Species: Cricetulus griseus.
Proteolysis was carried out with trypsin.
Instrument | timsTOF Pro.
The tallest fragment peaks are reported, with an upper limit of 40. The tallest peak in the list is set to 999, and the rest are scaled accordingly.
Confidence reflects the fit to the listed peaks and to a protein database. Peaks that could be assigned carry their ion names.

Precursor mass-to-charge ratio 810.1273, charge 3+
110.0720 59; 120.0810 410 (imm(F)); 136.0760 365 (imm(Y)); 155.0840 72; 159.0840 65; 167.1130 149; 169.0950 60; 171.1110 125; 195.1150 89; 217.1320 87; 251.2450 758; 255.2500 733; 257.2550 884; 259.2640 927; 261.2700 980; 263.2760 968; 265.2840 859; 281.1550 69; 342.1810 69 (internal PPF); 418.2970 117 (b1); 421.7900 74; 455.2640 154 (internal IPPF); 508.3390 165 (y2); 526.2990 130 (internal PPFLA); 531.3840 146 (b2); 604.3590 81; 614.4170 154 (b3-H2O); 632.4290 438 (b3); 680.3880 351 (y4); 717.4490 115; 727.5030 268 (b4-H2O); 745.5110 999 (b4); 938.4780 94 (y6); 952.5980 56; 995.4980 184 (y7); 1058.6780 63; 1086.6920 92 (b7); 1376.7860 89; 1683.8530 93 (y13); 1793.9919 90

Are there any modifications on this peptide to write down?
Yes. To report: a TMTpro tag on the N-terminus and a TMTpro tag on K17.

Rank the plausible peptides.
* [TMTpro]-IITIPPFLAYGEEGDGK[TMTpro] (confident)

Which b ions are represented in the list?
b1, b2, b3, b4 and b7.

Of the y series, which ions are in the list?
y2, y4, y6, y7 and y13.

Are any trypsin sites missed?
No missed cleavages.